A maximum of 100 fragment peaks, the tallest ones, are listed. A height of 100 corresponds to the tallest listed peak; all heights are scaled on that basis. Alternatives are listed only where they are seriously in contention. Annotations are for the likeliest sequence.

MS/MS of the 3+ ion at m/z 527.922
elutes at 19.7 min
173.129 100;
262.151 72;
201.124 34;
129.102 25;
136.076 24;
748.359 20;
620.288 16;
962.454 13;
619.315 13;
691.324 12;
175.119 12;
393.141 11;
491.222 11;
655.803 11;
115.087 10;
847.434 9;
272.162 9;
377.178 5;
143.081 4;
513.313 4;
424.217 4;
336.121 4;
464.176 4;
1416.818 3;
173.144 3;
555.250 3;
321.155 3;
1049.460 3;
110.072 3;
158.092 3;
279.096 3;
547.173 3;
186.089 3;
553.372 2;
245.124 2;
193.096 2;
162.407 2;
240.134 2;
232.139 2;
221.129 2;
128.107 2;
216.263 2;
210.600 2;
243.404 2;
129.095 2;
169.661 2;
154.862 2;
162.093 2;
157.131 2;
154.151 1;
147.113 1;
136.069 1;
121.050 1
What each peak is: 175.119 y1 | 262.151 y2 | 377.178 y3 | 491.222 y4 | 619.315 y5 | 748.359 y6 | 847.434 y7 | 424.217 y7^2 | 962.454 y8 | 620.288 y11^2 | 655.803 y12^2 | 691.324 y13^2 | 201.124 b2 | 272.162 b3 | 158.092 y1-NH3 | 245.124 y2-NH3 | 173.129 a2 | 115.087 int. AA-CO | 143.081 int. AA | 186.089 int. AGG | 279.096 int. YD | 336.121 int. GYD | 393.141 int. GGYD | 136.076 Y immonium
Possible identities:
1) SLAAGGYDVEKNN[Deamidated]SR (confident, 99%)
Modifications: deamidation on N13
Share of listed intensity explained: 82%
Neutral mass: 1580.744 Da
Stretches of unproven order: S1-L2, G5-Y7

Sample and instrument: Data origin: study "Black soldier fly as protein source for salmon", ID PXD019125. Source species: Salmo salar. Skin mucus soluble protein (20 µg in PBS, pH 8 with ammonium bicarbonate) digested with trypsin overnight; nanoLC (Ultimate 3000) coupled to Q Exactive LC-MS/MS; MaxQuant label-free (MaxLFQ) quantification against salmon proteome. Recorded for this sample: material: skin mucus; time: 7 weeks of feeding. Enzyme used for proteolysis: trypsin. Measured on Q Exactive (HCD).